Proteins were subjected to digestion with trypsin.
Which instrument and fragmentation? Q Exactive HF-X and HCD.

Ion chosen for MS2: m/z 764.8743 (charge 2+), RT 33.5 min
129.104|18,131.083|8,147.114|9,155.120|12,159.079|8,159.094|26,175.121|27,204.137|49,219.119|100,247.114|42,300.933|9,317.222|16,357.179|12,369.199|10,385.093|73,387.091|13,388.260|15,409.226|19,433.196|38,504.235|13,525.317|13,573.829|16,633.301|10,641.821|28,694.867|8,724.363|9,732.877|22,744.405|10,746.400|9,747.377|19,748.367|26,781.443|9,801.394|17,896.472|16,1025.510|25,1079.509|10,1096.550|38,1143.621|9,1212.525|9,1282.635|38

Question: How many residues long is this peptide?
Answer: 13 residues long.

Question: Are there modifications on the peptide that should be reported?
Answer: Yes. What should be reported: oxidation on M1.

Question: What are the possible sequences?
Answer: M[+15.9949]VWAEDQQHAIGK - 99%

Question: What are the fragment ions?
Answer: y1-H2O (129.10) | y1 (147.11) | Imm-W (159.09) | y2 (204.14) | a2 (219.12) | b2 (247.11) | y3 (317.22) | b3-CH4SO (369.20) | y4 (388.26) | b3 (433.20) | b4 (504.24) | y5 (525.32) | y11-NH3²⁺ (633.30) | y11²⁺ (641.82) | parent-CH4SO²⁺ (732.88) | y7 (781.44) | y8 (896.47) | y9 (1025.51) | y10 (1096.55) | b10 (1212.53) | y11 (1282.64)